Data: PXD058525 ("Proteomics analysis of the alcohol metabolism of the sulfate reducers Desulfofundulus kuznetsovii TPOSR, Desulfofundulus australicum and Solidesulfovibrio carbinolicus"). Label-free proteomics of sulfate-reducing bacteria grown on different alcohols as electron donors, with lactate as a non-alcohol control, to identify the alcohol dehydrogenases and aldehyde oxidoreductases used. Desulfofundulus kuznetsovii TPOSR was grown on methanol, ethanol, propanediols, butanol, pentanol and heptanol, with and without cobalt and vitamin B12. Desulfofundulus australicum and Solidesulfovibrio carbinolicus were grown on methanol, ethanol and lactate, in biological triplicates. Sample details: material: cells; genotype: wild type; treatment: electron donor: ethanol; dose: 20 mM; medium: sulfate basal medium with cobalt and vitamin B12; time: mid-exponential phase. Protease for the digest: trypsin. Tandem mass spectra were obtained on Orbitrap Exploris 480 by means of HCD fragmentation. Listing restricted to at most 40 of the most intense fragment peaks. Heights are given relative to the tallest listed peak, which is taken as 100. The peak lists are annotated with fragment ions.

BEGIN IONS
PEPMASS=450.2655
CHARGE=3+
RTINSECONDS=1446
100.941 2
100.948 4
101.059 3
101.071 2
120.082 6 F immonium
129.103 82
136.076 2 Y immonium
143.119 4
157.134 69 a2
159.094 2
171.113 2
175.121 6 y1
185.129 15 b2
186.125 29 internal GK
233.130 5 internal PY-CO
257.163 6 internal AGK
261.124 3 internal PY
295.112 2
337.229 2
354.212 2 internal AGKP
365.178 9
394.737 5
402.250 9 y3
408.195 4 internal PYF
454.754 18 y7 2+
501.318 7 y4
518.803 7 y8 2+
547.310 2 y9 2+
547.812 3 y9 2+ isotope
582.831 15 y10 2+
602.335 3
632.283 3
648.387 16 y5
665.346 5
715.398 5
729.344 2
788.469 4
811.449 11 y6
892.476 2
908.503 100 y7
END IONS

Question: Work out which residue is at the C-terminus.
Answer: Arginine, i.e. R.

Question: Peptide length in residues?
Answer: Its length is 12 residues.

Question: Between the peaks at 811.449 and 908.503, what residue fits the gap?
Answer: The distance between the peaks is 97.054, which fits the residue mass of proline (P), 97.053.

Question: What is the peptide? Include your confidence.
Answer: ALAGKPYFVNLR (99%)

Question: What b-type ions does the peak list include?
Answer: b2.